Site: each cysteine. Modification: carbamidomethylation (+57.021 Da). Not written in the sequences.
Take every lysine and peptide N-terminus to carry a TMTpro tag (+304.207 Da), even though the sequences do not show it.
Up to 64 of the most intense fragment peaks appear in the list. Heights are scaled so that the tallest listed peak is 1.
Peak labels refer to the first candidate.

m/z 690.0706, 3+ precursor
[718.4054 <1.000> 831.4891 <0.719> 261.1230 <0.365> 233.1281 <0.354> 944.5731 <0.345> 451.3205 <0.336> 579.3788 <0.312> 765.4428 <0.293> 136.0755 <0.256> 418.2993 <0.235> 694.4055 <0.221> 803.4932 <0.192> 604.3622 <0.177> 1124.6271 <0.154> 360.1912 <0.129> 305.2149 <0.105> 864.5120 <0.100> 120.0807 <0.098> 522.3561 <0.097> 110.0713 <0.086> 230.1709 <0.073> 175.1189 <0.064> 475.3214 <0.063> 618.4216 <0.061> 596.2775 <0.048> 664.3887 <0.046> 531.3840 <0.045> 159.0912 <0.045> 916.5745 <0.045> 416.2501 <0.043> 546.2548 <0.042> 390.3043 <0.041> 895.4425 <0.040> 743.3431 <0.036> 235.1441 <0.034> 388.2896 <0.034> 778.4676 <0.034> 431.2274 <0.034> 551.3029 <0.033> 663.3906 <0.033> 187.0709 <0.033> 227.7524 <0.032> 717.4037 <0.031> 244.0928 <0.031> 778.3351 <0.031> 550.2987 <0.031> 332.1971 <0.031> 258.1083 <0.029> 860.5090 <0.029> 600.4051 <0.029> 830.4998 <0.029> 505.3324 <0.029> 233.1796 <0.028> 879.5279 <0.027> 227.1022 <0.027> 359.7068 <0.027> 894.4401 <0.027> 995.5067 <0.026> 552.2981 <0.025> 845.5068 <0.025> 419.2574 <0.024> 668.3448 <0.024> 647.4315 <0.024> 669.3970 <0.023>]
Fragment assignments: 718.41 [b(4)]; 831.49 [b(5)]; 261.12 [PY internal]; 233.13 [PY-CO internal]; 944.57 [b(6)]; 451.32 [y(1)]; 579.38 [y(3)]; 765.44 [y(5)]; 136.08 [immonium Y]; 418.30 [b(1)]; 694.41 [y(4)]; 803.49 [a(5)]; 604.36 [b(3)]; 1124.63 [y(8)]; 360.19 [PYV internal]; 305.21 [intact tag]; 864.51 [y(6)]; 522.36 [y(2)]; 475.32 [b(2)]; 916.57 [a(6)]; 546.25 [PYVAD internal]; 390.30 [a(1)]; 431.23 [PYVA internal]; 187.07 [GE internal]; 244.09 [EN internal]; 505.33 [y(2)-NH3]
Peptide call: LGENIIPYVADGAK
Confidence in the match: high, 99%
Calculated monoisotopic mass: 2067.1861 Da
Precursor mass error: +1.9 ppm
Share of listed intensity explained: 80%
Bond coverage: 12 of 13
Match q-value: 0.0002
Source protein: tRNA (32-2'-O)-methyltransferase regulator THADA (THADA, Q6YHU6)
Residues: 1223-1236

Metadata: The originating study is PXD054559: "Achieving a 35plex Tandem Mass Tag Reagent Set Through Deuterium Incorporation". Source species: Homo sapiens. The sample: material: cells. Proteins were proteolysed with trypsin. The spectra were recorded with HCD fragmentation.